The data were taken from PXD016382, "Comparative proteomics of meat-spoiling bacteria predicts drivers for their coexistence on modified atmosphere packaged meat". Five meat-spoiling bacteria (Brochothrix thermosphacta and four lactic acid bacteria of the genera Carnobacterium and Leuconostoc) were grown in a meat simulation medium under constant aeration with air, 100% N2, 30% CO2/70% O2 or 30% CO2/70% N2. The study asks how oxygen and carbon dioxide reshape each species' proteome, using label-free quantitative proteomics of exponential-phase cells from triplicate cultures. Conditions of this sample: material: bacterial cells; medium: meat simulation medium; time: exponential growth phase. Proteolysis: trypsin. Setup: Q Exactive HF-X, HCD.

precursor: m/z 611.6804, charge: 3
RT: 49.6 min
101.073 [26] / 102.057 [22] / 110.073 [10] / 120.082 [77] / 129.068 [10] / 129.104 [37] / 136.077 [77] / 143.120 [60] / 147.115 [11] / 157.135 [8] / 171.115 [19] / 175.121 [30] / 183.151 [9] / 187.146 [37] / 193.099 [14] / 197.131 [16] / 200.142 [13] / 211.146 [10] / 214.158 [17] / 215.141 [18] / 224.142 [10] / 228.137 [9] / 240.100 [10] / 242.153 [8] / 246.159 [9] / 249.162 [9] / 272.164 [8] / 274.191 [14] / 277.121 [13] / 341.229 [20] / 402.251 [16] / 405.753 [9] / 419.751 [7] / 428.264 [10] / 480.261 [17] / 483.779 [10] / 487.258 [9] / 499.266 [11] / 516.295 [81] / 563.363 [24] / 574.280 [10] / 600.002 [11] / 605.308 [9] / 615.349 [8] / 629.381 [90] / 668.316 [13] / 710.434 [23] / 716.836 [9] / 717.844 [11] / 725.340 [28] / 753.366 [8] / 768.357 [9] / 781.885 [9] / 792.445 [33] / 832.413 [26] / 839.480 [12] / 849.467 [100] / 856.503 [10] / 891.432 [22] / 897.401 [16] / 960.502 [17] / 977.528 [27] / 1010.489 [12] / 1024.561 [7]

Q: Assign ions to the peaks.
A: y1 at 175.121; y2 at 274.191; y3 at 402.251; y4 at 516.295; y5 at 629.381; y6 at 792.445; y7 at 849.467; y8 at 977.528; b2 at 242.153; b7 at 856.503; y4-NH3 at 499.266; y8-NH3 at 960.502; b2-H2O at 224.142; b5-NH3 at 563.363; b6-NH3 at 710.434; b7-NH3 at 839.480; b7-H2O^2 at 419.751; b8-H2O^2 at 483.779; b9-NH3 at 1024.561; a1 at 101.073; a2 at 214.158; PL-CO internal at 183.151; LN-CO internal at 200.142; PL internal at 211.146; LN internal at 228.137; FE internal at 277.121; PLFE internal at 487.258; Imm-E at 102.057; Imm-F at 120.082; Imm-Y at 136.077

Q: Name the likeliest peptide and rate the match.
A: QLKPLFEQGYLNQVR
Confidence: 99%
Probable second peptide in the scan: GITINTSHIEYETEAR, 3+, precursor 611.98. Ions: b2 at 171.115; y2 at 246.159; b3 at 272.164; y6 at 768.357; y7 at 897.401; y8 at 1010.489